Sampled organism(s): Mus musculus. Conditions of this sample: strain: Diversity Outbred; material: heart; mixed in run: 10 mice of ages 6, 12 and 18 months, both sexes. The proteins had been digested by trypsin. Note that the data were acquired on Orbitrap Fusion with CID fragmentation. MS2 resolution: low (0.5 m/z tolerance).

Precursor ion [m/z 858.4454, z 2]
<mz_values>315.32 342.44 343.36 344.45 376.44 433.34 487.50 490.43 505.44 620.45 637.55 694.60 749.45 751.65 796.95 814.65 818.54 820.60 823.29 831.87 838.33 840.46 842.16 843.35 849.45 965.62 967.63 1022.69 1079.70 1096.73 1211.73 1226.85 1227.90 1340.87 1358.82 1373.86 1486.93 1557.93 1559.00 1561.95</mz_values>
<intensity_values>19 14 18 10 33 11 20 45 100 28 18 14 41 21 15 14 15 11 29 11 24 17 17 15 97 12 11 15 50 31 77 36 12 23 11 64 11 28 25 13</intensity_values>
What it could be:
  (+229.16)-IFFGGSEEDEK(+229.16) (0.99)
Molecular formula: C72[13C]8H120N14[15N]2O25
Monoisotopic mass: 1714.8820 Da
Precursor error: -3.3 ppm
Bond coverage: 9 of 10
Taxon: Mus musculus
Precursor neutral mass: 1714.876 Da
Residues the ladder does not order: S6-E7
Assignments:
mz,ion
376.44,y1
505.44,y2
620.45,y3
749.45,y4
965.62,y6
1022.69,y7
1079.70,y8
1226.85,y9
1373.86,y10
343.36,b1
490.43,b2
637.55,b3
694.60,b4
751.65,b5
967.63,b7
1096.73,b8
1211.73,b9
1340.87,b10
487.50,y2-H2O
820.60,b6-H2O
315.32,a1
849.45,p-H2O++
1227.90,y9 M+1